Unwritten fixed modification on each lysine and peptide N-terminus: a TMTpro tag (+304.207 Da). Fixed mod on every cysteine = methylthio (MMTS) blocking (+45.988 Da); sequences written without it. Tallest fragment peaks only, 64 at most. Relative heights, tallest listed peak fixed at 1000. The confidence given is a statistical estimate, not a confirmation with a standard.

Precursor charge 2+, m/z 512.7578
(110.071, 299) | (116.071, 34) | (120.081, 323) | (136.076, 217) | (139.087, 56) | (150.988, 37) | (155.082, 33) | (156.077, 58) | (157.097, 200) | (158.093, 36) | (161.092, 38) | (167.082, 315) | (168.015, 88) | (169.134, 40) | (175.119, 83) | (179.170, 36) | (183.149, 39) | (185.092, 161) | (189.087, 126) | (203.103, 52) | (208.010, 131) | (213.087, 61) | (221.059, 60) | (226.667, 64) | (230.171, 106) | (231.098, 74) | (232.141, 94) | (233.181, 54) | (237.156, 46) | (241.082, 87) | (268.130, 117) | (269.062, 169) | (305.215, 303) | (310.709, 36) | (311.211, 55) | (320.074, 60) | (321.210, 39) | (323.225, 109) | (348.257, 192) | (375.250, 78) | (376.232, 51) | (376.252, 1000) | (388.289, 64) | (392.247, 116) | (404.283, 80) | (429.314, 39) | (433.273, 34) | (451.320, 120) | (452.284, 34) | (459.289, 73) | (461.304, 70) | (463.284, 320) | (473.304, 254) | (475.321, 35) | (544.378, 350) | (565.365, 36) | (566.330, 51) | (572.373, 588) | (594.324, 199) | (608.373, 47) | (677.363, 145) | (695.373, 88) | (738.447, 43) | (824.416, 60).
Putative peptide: APVPSTC - highly likely
Mods: only the fixed ones
Formula: C37[13C]7H74N8[15N]2O13S2
Monoisotopic mass: 1023.5054 Da
Mass error: -4.2 ppm
Cleavages seen: 5 of 6
Source protein: Nuclear mitotic apparatus protein 1 (NUMA1, Q14980)
Position in protein: 154-160
Organism: Homo sapiens
Precursor neutral mass: 1023.501 Da
Peptide ends: one end was not made by the enzyme
Order not fixed by the main ion series: P4-S5
Assigned peaks: 168.02 [y1], 269.06 [y2], 376.25 [b1], 473.30 [b2], 572.37 [b3], 738.45 [b5-H2O], 348.26 [a1], 544.38 [a3], 305.22 [cleaved tag]

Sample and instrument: The origin of the sample is Homo sapiens. Sample conditions: strain: LNCaP; material: nuclear lysate. The protein sample was treated with trypsin for digestion. The peptide ions were fragmented by HCD; the mass spectrometer was Orbitrap Exploris 480.